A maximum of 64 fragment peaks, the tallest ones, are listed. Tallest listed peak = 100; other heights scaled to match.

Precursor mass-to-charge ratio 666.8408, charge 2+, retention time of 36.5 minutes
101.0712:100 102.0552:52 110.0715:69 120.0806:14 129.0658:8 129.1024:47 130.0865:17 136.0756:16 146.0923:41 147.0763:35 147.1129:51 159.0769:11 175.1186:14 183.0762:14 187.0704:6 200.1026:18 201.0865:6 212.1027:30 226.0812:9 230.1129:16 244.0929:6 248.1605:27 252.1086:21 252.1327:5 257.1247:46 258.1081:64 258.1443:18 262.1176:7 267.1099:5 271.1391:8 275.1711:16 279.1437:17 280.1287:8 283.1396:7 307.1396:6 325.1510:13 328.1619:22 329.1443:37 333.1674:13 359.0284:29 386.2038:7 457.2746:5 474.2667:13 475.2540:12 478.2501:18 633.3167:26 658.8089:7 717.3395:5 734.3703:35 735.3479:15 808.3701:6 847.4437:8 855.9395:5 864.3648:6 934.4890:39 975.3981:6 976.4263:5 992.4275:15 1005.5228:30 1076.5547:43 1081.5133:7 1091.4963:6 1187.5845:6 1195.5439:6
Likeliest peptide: (+57.02)-AQAASLTGTAEQK
Certainty: good, 85%
Lower-ranked matches: none
Modifications: carbamidomethylation on the N-terminus; Monoisotopic mass: 1331.6681 Da; Error: -0.8 ppm; Bonds covered: 10 of 12; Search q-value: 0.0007; Neutral mass: 1331.667 Da; Residues whose order the peaks leave open: G8-T9, A10-E11
Matched peaks: a1 at 101.0712, immonium E at 102.0552, b1 at 129.0658, y1-H2O at 129.1024, y1-NH3 at 130.0865, y1 at 147.1129, int(AAS-H2O) at 212.1027, int(AAS) at 230.1129, b2 at 257.1247, y2-NH3 at 258.1443, int(QAA) at 271.1391, y2 at 275.1711, b3 at 328.1619, int(AEQ) at 329.1443, y3-H2O at 386.2038, y4 at 475.2540, y6 at 633.3167, y7-NH3 at 717.3395, y7 at 734.3703, y8 at 847.4437, y9 at 934.4890, y10 at 1005.5228, y11 at 1076.5547, y12-NH3 at 1187.5845

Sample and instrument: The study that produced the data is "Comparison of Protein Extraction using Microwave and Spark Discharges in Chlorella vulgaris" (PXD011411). The sample comes from Chlorella vulgaris. Sample details: material: whole cells; treatment: spark discharge; extract: pellet; time: directly processed. The peptides result from digestion with trypsin. MS instrument: Q Exactive | fragmentation: HCD.